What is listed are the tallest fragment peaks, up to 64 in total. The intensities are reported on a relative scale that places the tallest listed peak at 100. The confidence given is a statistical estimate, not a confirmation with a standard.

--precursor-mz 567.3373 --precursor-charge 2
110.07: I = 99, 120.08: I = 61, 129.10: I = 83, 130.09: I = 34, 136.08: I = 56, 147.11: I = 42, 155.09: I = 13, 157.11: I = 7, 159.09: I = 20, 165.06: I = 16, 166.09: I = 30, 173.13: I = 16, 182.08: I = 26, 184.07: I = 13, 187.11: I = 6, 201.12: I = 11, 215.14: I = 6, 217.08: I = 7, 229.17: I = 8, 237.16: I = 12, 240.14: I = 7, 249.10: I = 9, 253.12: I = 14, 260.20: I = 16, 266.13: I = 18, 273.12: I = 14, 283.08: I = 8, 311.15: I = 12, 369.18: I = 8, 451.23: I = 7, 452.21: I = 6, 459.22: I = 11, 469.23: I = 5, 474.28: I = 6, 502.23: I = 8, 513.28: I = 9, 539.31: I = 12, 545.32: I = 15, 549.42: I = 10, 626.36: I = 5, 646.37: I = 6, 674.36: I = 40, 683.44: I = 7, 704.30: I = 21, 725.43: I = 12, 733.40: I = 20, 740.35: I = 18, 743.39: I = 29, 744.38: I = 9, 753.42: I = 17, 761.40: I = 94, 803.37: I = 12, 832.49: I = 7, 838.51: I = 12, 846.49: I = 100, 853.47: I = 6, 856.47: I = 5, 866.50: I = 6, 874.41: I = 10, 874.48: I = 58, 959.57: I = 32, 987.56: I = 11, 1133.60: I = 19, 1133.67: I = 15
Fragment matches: y1 147.11, y2 260.20, b4 474.28, b5 545.32, b6 674.36, b7 761.40, b8 874.48, b9 987.56, y1-H2O 129.10, y1-NH3 130.09, b7-H2O 743.39, b8-H2O 856.47, a6 646.37, a7 733.40, a8 846.49, a9 959.57, prec 1133.67, immonium F 120.08
Proposed peptides: {"RVFAAESIIK": "very high"}
Formula: C52H88N14O14
Calculated mass: 1132.6604 Da
Matched intensity: 50%
Bond coverage: 6 of 9
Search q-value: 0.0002
Protein: Chromobox protein homolog 6 (CBX6, O95503)
Protein's organism: Homo sapiens
Stretches of unproven order: R1-A4

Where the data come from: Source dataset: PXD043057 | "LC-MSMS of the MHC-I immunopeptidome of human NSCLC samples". Organism: Homo sapiens. Enzyme field: none; sample not digested. These spectra were measured on orbitrap.